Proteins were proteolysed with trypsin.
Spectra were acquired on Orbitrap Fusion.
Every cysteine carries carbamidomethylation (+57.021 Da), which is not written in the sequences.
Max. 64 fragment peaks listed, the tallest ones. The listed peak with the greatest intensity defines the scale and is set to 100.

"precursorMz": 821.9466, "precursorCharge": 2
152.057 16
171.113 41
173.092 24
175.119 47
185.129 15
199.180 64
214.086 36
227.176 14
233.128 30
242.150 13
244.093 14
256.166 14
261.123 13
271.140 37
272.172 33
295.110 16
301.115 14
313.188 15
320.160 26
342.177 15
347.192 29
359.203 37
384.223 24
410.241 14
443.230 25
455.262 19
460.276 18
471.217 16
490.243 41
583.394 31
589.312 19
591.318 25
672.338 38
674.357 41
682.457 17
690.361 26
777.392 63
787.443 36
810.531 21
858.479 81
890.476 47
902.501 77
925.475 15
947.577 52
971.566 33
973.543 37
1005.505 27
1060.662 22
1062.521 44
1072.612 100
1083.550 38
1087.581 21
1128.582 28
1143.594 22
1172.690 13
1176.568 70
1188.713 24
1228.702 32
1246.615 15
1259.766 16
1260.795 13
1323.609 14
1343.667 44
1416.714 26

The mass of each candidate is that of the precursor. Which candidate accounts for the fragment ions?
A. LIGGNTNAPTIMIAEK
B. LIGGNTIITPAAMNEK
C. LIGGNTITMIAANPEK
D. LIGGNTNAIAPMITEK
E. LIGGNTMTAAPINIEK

Answer: A
Compare the matched b and y ions: 9 for A, 4 for B, 4 for C, 6 for D and 4 for E.

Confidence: firm, 99%
Assigned peaks:
m/z 902.501: y8
m/z 199.180: a2
m/z 973.543: y9
m/z 787.443: y7-H2O
m/z 347.192: y3
m/z 1416.714: y14
m/z 591.318: y5
m/z 1087.581: y10
m/z 455.262: b5
m/z 460.276: y4
m/z 227.176: b2
Probably co-isolated: AAQLAQLHQVPVLVR, 2+, precursor 821.99. Ions: y1 175.119, b3 271.140, b4 384.223, y5 583.394, y6 682.457, y8 947.577, y9 1060.662, y10 1188.713, y11 1259.766